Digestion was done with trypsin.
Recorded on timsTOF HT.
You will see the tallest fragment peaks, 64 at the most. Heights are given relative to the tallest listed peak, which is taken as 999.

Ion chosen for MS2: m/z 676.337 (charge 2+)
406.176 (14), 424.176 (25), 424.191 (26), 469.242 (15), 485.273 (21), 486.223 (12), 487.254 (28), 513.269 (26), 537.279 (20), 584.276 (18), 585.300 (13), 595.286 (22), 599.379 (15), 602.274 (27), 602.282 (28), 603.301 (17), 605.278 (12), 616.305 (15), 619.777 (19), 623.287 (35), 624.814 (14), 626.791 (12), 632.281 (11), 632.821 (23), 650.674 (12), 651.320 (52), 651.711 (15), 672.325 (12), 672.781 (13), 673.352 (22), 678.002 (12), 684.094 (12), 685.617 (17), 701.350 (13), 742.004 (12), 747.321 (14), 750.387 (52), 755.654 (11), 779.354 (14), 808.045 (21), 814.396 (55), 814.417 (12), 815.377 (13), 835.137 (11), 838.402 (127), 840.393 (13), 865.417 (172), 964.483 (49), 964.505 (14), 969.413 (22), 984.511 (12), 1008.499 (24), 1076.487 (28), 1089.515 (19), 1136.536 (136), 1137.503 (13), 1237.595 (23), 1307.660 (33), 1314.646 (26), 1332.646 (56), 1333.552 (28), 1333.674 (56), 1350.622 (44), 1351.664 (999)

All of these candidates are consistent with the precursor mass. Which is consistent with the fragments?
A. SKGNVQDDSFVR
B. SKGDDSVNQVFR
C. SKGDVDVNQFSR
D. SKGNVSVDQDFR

C, which is SKGDVDVNQFSR.

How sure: almost certain
Fragment ions:
y4+ 537.279
y5+ 651.320
y6+ 750.387
y7+ 865.417
y8+ 964.483
y10+ 1136.536
y11++ 632.821
b5+ 487.254
b6+ 602.282
b7+ 701.350
b8+ 815.377
b5-H2O+ 469.242
b6-H2O+ 584.276
a7+ 673.352
parent+ 1351.664